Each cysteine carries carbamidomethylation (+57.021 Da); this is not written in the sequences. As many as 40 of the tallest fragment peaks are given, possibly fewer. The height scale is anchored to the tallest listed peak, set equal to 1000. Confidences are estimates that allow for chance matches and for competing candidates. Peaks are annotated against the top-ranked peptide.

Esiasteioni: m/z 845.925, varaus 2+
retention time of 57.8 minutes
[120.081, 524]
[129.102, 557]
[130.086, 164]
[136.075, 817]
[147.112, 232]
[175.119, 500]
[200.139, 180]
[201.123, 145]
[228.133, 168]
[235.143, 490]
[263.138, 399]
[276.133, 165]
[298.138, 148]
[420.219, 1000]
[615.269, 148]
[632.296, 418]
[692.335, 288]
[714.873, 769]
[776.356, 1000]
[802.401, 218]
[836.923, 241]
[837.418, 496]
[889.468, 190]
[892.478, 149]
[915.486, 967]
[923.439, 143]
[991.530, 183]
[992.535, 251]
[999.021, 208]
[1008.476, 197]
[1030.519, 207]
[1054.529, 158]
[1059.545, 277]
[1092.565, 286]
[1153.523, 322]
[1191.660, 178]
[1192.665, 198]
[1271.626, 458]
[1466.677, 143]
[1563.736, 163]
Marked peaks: y1+ +R 175.119, y4+ +STG 420.219, y6+ +PD 632.296, y8+ +GI 802.401, y9+ +I 915.486, y10+ +D 1030.519, y13++ +REI 714.873, b6+ 776.356, b9+ +IGI 1059.545, b11+ +PD 1271.626, y6-NH3+ 615.269, precursor-H2O++ 836.923, imm(F) 120.081
Peptide matches:
  FDREIDIGIPDSTGR, probability 99%
Modified residues: none | Formula: C72H115N21O26 | Theoretical neutral mass: 1689.8322 Da | Source protein: vesicle-fusing ATPase (A0A7M7G6V3) | Residues: 361-375 | Measured neutral mass: 1689.835 Da | Residues whose order the peaks leave open: F1-D2, R3-I5, G8-I9, P10-D11, S12-G14

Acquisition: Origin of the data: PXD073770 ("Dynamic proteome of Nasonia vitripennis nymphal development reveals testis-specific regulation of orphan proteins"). Taxon: Nasonia vitripennis. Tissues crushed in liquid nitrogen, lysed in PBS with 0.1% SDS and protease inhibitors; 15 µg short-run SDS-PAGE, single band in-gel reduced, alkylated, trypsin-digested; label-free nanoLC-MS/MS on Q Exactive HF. Enzyme: trypsin. Note that the instrument was Q Exactive HF.